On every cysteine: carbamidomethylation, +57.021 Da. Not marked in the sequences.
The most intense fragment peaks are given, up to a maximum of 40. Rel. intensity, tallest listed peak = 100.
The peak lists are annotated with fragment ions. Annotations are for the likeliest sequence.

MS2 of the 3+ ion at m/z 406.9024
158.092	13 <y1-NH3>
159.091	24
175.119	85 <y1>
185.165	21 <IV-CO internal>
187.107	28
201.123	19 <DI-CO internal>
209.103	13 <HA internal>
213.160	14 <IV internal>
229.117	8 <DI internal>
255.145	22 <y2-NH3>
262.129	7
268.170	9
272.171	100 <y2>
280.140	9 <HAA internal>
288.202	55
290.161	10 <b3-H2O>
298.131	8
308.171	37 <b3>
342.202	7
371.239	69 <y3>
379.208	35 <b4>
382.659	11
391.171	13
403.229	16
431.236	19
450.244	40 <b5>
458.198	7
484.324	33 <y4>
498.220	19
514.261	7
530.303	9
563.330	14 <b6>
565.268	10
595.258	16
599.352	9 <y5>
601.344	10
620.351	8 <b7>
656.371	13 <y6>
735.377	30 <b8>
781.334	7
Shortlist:
  AVHAALGDIVPR [firm, 99%]
Molecular formula: C54H91N17O15 | Error: -2.2 ppm | Bond coverage: 9 of 11 | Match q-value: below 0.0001 | Organism: Ruegeria pomeroyi | Residues whose order the peaks leave open: A1-H3

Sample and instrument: Species listed for the study: Alteromonas macleodii and Ruegeria pomeroyi DSS-3. The sample: strain: DSS-3; material: cells; medium: acetate. Enzyme: trypsin. Run on Orbitrap Fusion.